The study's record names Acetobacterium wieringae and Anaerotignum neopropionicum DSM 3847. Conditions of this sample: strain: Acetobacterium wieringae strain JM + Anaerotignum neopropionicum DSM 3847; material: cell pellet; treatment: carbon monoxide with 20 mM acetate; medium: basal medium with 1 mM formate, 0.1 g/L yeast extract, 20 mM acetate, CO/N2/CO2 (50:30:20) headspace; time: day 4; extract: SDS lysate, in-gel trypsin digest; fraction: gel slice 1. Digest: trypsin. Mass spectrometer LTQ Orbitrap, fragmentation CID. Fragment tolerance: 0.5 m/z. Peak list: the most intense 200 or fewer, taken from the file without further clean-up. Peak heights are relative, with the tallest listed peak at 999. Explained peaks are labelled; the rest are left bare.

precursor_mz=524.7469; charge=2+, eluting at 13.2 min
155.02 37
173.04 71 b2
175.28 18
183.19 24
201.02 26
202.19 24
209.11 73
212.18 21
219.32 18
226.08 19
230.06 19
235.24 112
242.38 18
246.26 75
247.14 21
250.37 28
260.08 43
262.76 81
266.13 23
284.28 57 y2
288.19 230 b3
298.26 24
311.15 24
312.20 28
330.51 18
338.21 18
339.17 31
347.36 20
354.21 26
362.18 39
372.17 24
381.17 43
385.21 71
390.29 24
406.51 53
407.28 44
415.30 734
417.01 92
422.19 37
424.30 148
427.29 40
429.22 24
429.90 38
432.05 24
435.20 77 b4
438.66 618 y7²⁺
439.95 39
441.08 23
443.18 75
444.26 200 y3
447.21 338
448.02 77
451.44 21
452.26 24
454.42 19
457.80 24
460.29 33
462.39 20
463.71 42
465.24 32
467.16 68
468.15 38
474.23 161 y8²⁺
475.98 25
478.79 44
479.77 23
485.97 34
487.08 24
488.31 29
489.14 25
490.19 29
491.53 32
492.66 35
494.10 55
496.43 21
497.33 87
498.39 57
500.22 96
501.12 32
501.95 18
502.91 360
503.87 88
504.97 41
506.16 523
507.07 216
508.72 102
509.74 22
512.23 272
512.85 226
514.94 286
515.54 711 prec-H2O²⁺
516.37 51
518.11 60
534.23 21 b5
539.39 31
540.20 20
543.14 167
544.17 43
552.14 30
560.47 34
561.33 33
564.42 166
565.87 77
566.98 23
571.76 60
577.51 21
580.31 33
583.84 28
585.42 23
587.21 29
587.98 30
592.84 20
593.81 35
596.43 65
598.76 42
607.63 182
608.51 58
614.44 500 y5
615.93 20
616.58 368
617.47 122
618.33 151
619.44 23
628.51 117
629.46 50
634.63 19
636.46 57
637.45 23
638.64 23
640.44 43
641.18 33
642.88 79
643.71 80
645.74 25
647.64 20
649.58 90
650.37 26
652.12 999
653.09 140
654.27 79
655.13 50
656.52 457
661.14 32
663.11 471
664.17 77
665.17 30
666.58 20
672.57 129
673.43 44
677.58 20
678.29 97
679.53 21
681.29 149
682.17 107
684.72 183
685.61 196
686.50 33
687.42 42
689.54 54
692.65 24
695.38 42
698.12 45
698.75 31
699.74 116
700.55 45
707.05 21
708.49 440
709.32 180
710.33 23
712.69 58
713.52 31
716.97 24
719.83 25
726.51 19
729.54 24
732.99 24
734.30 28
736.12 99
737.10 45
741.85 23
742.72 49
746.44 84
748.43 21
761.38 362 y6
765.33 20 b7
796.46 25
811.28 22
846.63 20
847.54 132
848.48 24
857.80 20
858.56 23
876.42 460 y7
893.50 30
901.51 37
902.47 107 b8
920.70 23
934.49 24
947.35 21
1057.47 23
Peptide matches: {"TADFVAC[Carbamidomethyl]HK": "secure"}
Calculated mass: 1047.4808 Da; Mass error: -1.4 ppm; Backbone bonds with an ion: 8 of 8; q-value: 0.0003; From protein: Pyruvate:ferredoxin oxidoreductase (nifJ_3, A0A136WEC6); Observed mass: 1047.479 Da